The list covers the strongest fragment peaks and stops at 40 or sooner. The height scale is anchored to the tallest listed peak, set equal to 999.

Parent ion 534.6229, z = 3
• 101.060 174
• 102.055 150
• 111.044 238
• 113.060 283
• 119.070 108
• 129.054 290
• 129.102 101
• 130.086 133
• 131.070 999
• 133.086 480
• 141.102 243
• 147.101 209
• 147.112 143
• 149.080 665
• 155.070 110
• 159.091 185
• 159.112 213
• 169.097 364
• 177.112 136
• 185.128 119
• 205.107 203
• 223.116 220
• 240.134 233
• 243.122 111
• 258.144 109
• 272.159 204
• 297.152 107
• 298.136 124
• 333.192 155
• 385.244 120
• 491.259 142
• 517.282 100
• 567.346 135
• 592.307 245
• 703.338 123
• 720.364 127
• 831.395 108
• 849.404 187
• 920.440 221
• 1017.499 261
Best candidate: VSALLTPAEQTGTWK
Confidence in the match: 99%
Next best: none
Elemental formula: C72H116N18O23
Mass error: +0.5 ppm
Intensity explained: 44%
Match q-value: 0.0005
From protein: Apolipoprotein B-100 (APOB, P04114)
Protein positions: 1968-1982
Order not fixed by the main ion series: V1-A3, L4-T6, G12-T13
Identified fragments: 102.06 is imm(E), 129.10 is y1-H2O, 130.09 is y1-NH3, 147.11 is y1, 159.09 is imm(W), 159.11 is a2, 169.10 is b2-H2O, 240.13 is b3-H2O, 258.14 is b3, 272.16 is internal-SAL, 298.14 is internal-PAE, 333.19 is y2, 385.24 is internal-SALL, 491.26 is y4, 567.35 is b6-H2O, 592.31 is y5, 703.34 is y6-NH3, 720.36 is y6, 831.40 is y7-H2O, 849.40 is y7, 920.44 is y8, 1017.50 is y9

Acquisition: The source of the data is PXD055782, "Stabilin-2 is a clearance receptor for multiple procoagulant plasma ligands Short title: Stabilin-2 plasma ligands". Origin (species): Homo sapiens. Enzyme: trypsin. The fragmentation method was HCD, and the measurements were made on Q Exactive.